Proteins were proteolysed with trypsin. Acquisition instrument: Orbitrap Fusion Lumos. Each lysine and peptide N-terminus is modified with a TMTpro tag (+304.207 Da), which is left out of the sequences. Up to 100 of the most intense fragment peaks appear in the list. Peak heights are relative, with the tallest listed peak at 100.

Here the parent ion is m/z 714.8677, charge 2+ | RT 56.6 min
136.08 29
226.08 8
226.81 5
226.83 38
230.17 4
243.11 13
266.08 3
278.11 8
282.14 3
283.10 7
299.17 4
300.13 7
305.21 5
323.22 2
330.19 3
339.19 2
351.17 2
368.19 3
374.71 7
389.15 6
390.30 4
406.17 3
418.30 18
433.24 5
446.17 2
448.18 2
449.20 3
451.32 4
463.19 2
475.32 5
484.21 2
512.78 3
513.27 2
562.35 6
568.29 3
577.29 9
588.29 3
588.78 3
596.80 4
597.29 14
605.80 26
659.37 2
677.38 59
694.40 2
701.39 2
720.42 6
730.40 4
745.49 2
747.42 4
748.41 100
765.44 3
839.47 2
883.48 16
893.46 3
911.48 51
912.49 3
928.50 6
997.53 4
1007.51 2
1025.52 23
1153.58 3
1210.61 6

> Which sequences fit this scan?
1) IGSDAYNQGLS [high]

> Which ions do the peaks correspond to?
136.08,imm Y
243.11,internal NQ
278.11,internal YN
299.17,internal QGL
300.13,internal NQG
305.21,intact tag
390.30,a1
406.17,internal YNQ
418.30,b1
463.19,internal YNQG
475.32,b2
562.35,b3
659.37,b4-H2O
677.38,b4
720.42,a5
730.40,b5-H2O
748.41,b5
883.48,a6
893.46,b6-H2O
911.48,b6
997.53,a7
1007.51,b7-H2O
1025.52,b7
1153.58,b8
1210.61,b9

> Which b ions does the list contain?
b1, b2, b3, b4, b5, b6, b7, b8 and b9.

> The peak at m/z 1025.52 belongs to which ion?
The peak at m/z 1025.52 is assigned to b7, which represents the first 7 residues (IGSDAYN), charge 1+.

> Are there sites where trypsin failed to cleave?
The peptide contains none.